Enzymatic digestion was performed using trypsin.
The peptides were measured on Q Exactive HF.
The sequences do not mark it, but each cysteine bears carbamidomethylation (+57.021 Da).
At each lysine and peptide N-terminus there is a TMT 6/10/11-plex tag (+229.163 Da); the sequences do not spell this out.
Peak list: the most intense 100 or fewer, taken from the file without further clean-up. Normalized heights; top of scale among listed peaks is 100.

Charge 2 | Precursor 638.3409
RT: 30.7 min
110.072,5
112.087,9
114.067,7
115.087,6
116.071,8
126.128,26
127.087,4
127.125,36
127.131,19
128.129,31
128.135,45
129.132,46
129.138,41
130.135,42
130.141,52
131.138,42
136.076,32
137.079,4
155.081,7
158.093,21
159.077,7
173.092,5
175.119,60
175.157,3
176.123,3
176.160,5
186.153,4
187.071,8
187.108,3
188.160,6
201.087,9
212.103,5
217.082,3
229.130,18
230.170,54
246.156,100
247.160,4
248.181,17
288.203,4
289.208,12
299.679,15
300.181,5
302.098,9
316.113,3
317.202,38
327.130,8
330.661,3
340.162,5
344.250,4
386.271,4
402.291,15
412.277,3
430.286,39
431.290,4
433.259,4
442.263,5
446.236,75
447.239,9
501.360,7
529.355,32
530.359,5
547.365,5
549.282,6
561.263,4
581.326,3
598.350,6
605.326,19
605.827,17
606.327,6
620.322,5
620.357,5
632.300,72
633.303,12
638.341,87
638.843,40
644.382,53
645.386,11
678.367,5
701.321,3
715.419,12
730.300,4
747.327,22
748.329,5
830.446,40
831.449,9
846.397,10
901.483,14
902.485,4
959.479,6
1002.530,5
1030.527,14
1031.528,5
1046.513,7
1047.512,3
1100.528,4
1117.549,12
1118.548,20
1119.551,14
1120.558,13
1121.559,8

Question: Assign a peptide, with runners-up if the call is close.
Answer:
1) SIVN[+0.9840]ADAEAR (very strong, 99%)

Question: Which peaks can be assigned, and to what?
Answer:
175.12 → y1
246.16 → y2
446.24 → y4
561.26 → y5
632.30 → y6
747.33 → y7
846.40 → y8
959.48 → y9
317.20 → b1
430.29 → b2
529.36 → b3
644.38 → b4
715.42 → b5
830.45 → b6
901.48 → b7
1030.53 → b8
158.09 → y1-NH3
229.13 → y2-NH3
730.30 → y7-NH3
412.28 → b2-H2O
289.21 → a1
402.29 → a2
501.36 → a3
1002.53 → a8
638.34 → precursor(2+)
159.08 → N[+0.9840]A-CO internal
173.09 → AE-CO internal
187.07 → N[+0.9840]A internal
201.09 → AE internal
302.10 → N[+0.9840]AD internal
316.11 → DAE internal
112.09 → Imm-R-NH3
230.17 → whole tag
126.13 → reporter ion
127.13 → reporter ion
127.13 → reporter ion
128.13 → reporter ion
128.14 → reporter ion
129.13 → reporter ion
129.14 → reporter ion
130.14 → reporter ion
130.14 → reporter ion
131.14 → reporter ion
176.12 → y1 isotope
247.16 → y2 isotope
431.29 → b2 isotope
447.24 → y4 isotope
530.36 → b3 isotope
633.30 → y6 isotope
638.84 → precursor(2+) isotope
645.39 → b4 isotope
748.33 → y7 isotope
831.45 → b6 isotope
902.49 → b7 isotope
1031.53 → b8 isotope

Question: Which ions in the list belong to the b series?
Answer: b1, b2, b3, b4, b5, b6, b7 and b8.

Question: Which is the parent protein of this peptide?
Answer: Allophycocyanin alpha chain (apcA, P06112, Synechococcus sp.), residues 7 to 16.

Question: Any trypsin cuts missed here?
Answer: Zero missed sites.